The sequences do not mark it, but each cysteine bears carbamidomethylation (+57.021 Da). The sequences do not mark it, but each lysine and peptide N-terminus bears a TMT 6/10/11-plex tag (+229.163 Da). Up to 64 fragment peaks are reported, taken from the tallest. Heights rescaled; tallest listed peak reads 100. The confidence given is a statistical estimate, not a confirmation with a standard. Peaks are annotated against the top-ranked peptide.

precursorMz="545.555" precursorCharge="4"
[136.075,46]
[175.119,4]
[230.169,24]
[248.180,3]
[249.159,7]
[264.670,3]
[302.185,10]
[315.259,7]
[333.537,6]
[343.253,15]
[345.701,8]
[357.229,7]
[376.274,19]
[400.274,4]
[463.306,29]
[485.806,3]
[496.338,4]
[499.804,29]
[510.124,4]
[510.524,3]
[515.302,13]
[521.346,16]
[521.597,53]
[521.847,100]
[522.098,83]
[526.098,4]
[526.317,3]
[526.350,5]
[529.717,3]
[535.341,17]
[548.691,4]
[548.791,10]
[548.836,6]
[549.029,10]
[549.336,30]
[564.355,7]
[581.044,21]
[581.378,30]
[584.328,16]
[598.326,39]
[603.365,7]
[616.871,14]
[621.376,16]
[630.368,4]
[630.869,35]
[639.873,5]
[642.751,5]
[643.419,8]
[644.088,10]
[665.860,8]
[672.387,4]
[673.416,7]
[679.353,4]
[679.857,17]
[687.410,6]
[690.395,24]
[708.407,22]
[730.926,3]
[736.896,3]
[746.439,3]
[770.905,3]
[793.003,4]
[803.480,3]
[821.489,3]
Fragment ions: y1+ +K = 376.274; y2+ +S = 463.306; y3+ +T = 564.355; y4+ +G = 621.376; y5+ +S = 708.407; y6+ +I = 821.489; b2+ +GL = 400.274; b3+ +N(deam) = 515.302; b6++ +GS(ph)K = 548.791; b7++ +V = 598.326; b8++ +Y = 679.857; y4-H2O+ = 603.365; y4-H2O++ = 302.185; y5-H2O+ = 690.395; y5-H2O++ = 345.701; y6-H2O+ = 803.480; b6-H3PO4++ = 499.804; b7-H3PO4++ = 549.336; b8-H3PO4++ = 630.869; b9-H3PO4++ = 687.410; b10-H3PO4++ = 730.926; b10-H2O++ = 770.905; Y immonium = 136.075; cleaved tag = 230.169
Best match: GLN(deam)GS(ph)KVYISGTSK, 90%
Chemical formula: C85[13C]12H163N19[15N]3O31P; Explained intensity: 44%; Cleavages seen: 10 of 13; Protein match: Gap junction protein, alpha 12.1 isoform X1 (gja12.1, A0AC58I2L2); Organism: Danio rerio

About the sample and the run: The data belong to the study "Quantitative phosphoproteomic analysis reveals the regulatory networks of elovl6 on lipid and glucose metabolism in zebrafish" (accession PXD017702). The sample was prepared from Danio rerio. The sample: material: liver; extract: IMAC phosphopeptide enrichment; tmt mix: wild type and elovl6 knockout livers. Enzyme used for proteolysis: trypsin. The instrument in this experiment was Q Exactive Plus; ions were fragmented by HCD.